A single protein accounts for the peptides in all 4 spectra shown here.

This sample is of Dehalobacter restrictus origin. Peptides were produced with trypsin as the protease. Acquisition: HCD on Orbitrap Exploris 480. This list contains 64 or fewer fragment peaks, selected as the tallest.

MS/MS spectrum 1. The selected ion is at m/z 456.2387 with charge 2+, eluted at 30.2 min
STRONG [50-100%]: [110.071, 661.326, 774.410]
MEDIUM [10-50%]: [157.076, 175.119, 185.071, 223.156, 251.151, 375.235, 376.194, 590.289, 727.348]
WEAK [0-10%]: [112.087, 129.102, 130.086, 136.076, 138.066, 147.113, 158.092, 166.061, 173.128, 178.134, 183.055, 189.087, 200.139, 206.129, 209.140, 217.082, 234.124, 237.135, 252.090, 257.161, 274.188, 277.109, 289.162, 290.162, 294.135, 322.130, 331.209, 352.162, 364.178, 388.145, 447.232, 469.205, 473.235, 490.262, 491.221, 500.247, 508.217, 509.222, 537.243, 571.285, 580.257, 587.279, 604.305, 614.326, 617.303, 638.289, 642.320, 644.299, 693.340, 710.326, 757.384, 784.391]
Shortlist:
- HLGNDTVR - very high
Labelled peaks: imm. H at 110.071; imm. R-NH3 at 112.087; y_1-NH3 at 158.092; y_1 at 175.119; int DT-CO at 189.087; int DT at 217.082; a_2 at 223.156; b_2 at 251.151; y_2-NH3 at 257.161; y_2 at 274.188; b_3-H2O at 290.162; y_3 at 375.235; int GNDT at 388.145; precursor-H2O^2+ at 447.232; y_4-NH3 at 473.235; y_4 at 490.262; b_5 at 537.243; y_5-NH3 at 587.279; y_5 at 604.305; b_6 at 638.289; y_6-NH3 at 644.299; y_6 at 661.326; y_7-NH3 at 757.384; y_7 at 774.410

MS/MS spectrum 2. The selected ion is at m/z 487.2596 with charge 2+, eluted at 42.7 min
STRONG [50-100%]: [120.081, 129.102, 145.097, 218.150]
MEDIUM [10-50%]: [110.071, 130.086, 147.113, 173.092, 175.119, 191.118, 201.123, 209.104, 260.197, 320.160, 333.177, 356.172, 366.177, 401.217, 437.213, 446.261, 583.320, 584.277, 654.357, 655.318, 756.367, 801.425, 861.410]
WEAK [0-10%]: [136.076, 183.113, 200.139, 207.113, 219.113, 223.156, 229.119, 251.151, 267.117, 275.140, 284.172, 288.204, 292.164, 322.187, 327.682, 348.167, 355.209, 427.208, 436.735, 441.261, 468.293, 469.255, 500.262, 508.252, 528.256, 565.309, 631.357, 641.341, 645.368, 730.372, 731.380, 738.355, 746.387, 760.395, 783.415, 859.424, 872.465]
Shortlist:
- TAFAHLDAK - very high
Labelled peaks: imm. H at 110.071; imm. F at 120.081; y_1-H2O at 129.102; y_1-NH3 at 130.086; a_2 at 145.097; y_1 at 147.113; b_2 at 173.092; int AF-CO at 191.118; y_2-H2O at 200.139; y_2-NH3 at 201.123; int AH at 209.104; y_2 at 218.150; int AF at 219.113; int HL-CO at 223.156; int LD at 229.119; int HL at 251.151; y_5^2+ at 292.164; b_3 at 320.160; int AHL at 322.187; y_6^2+ at 327.682; y_3 at 333.177; int FAH at 356.172; int HLD at 366.177; y_7^2+ at 401.217; int AFAH at 427.208; y_8^2+ at 436.735; int AHLD at 437.213; y_4 at 446.261; int FAHL at 469.255; a_5 at 500.262; b_5 at 528.256; y_5-H2O at 565.309; y_5 at 583.320; b_6 at 641.341; y_6 at 654.357; b_7-H2O at 738.355; b_7 at 756.367; y_7-H2O at 783.415; y_7 at 801.425; y_8 at 872.465

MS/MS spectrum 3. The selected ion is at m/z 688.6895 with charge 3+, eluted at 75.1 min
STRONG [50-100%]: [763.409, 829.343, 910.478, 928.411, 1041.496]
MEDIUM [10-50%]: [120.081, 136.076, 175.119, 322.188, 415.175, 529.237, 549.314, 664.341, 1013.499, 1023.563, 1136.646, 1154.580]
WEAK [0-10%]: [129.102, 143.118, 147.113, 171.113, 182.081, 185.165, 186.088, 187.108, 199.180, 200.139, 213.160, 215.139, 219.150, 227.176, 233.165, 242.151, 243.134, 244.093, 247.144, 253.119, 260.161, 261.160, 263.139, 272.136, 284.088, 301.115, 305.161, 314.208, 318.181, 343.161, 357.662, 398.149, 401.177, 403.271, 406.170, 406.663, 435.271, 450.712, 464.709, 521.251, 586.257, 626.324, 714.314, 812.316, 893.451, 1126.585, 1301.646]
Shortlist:
- RDEQGQDVLLFVDNIFR - very high
Labelled peaks: imm. F at 120.081; y_1 at 175.119; int VL-CO at 185.165; int QG at 186.088; int LL-CO at 199.180; int VL at 213.160; int FV-CO at 219.150; int LL at 227.176; int LF-CO at 233.165; int QD at 244.093; int FV at 247.144; int LF at 261.160; b_2 at 272.136; int GQD at 301.115; y_2-NH3 at 305.161; y_2 at 322.188; int QDV at 343.161; b_6^2+ at 357.662; b_3 at 401.177; b_7-H2O^2+ at 406.170; b_7-NH3^2+ at 406.663; b_7^2+ at 415.175; y_3 at 435.271; b_8^2+ at 464.709; b_9^2+ at 521.251; b_4 at 529.237; y_4 at 549.314; b_5 at 586.257; y_5 at 664.341; b_6 at 714.314; y_6 at 763.409; b_7-NH3 at 812.316; b_7 at 829.343; y_7-NH3 at 893.451; y_7 at 910.478; b_8 at 928.411; a_9 at 1013.499; y_8 at 1023.563; b_9 at 1041.496; a_10 at 1126.585; y_9 at 1136.646; b_10 at 1154.580; b_11 at 1301.646

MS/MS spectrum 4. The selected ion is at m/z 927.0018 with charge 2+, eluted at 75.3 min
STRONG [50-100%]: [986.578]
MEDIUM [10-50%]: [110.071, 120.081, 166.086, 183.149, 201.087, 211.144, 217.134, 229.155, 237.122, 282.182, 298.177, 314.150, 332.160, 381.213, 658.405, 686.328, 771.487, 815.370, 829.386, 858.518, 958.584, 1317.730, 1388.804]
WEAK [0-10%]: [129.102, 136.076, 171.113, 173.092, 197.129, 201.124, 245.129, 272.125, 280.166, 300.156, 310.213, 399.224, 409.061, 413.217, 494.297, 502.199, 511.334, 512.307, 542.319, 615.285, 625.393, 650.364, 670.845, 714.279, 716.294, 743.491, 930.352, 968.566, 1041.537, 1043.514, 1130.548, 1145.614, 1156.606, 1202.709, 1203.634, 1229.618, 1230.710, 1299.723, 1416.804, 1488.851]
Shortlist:
- RIQIFLSQPFSVAEAF - very high
Labelled peaks: imm. F at 120.081; y_1 at 166.086; y_2 at 237.122; int AEA at 272.125; int VAE at 300.156; int PFS-H2O at 314.150; int PFS at 332.160; b_4 at 511.334; b_9^2+ at 542.319; b_11-H2O^2+ at 650.364; b_5 at 658.405; a_6 at 743.491; b_6 at 771.487; b_7 at 858.518; a_8 at 958.584; b_8-H2O at 968.566; b_8 at 986.578; b_11-H2O at 1299.723; b_11 at 1317.730; a_12 at 1388.804; b_12 at 1416.804

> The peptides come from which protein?
ATP synthase subunit beta (atpD, A0A857DMA9).

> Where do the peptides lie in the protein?
HLGNDTVR (49-56), RDEQGQDVLLFVDNIFR (235-251), TAFAHLDAK (315-323), RIQIFLSQPFSVAEAF (400-415).

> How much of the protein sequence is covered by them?
50 of 467 residues; coverage 11%.